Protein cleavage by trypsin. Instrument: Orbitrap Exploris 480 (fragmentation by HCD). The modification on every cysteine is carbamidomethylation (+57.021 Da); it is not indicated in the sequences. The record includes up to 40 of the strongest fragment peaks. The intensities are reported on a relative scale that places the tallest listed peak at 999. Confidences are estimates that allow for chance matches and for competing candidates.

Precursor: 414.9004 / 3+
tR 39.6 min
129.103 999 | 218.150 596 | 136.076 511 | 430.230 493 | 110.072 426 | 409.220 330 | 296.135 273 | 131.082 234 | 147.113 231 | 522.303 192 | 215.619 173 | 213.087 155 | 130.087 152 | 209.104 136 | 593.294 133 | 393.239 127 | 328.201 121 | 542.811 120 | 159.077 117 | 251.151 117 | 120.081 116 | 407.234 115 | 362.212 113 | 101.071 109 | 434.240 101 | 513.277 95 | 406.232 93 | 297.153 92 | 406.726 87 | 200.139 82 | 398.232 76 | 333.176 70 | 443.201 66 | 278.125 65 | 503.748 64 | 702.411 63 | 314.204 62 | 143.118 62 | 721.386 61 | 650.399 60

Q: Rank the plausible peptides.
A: {"SAHLLKYPDAK": 0.99}

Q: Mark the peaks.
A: 129.103 [y1-H2O], 218.150 [y2], 136.076 [imm(Y)], 430.230 [y4], 110.072 [imm(H)], 409.220 [b4], 296.135 [b3], 131.082 [a2], 147.113 [y1], 522.303 [b5], 215.619 [y4++], 213.087 [internal PD], 130.087 [y1-NH3], 209.104 [internal AH], 593.294 [y5], 542.811 [y9++], 159.077 [b2], 251.151 [internal HL], 407.234 [b7++], 362.212 [y9+++], 513.277 [b9++], 297.153 [y5++], 200.139 [y2-H2O], 398.232 [b7-H2O++], 333.176 [y3], 278.125 [b3-H2O], 721.386 [y6], 650.399 [b6]